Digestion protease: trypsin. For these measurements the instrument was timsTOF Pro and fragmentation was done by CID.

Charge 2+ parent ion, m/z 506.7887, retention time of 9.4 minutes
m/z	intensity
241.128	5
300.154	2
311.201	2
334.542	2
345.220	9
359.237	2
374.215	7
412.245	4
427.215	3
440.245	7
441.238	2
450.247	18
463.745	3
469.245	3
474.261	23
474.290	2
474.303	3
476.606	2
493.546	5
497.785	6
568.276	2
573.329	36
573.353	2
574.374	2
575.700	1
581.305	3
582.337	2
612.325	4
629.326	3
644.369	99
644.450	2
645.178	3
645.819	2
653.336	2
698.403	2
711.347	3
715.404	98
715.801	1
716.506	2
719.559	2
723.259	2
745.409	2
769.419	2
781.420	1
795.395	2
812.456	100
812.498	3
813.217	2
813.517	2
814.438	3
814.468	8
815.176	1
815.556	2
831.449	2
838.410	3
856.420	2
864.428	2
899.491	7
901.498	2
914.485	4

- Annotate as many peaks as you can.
    300.15 internal-AVE
  345.22 y3
  440.25 b5
  441.24 y9-H2O 2+
  450.25 y9 2+
  474.26 y4
  497.79 precursor-H2O 2+
  573.33 y5
  644.37 y6
  715.40 y7
  812.46 y8
  899.49 y9

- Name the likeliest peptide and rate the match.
  LSPAAVEIGR
Estimated probability: 99%

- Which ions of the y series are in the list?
  y3, y4, y5, y6, y7, y8 and y9.